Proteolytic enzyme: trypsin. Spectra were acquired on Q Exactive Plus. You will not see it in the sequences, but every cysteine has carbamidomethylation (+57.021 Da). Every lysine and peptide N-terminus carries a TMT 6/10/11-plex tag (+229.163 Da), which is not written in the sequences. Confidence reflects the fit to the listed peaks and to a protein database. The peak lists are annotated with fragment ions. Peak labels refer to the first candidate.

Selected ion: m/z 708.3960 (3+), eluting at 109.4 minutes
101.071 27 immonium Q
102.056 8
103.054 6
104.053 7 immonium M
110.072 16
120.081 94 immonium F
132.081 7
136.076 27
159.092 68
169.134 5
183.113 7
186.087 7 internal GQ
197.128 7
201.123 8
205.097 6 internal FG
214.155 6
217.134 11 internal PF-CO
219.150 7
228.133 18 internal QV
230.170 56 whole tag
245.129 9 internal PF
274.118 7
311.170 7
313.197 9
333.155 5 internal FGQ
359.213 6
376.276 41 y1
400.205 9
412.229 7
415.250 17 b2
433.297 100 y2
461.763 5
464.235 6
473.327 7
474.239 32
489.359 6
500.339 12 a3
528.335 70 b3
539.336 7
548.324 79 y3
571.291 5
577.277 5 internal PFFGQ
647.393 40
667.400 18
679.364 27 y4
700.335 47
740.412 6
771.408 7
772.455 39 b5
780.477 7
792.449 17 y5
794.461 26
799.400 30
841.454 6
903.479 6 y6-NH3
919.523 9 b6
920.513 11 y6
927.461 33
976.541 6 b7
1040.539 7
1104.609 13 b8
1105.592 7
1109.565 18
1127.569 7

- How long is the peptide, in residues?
  15 residues in total.

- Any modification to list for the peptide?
  No modification to report.

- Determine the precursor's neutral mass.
  Take the m/z, subtract 1.00728, multiply what remains by 3, and you get 2122.166 Da.

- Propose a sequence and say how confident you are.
  QGIPFFGQVQLMDGK, probability 99%

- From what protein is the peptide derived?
  Alpha-2-macroglobulin (A2M, A0A8C0PDB0), residues 361 to 375.

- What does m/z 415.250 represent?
  For m/z 415.250, the assignment is b2: the first 2 residues (QG), charge 1+.

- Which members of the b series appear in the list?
  b2, b3, b5, b6, b7 and b8.

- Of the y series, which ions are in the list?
  y1, y2, y3, y4, y5 and y6.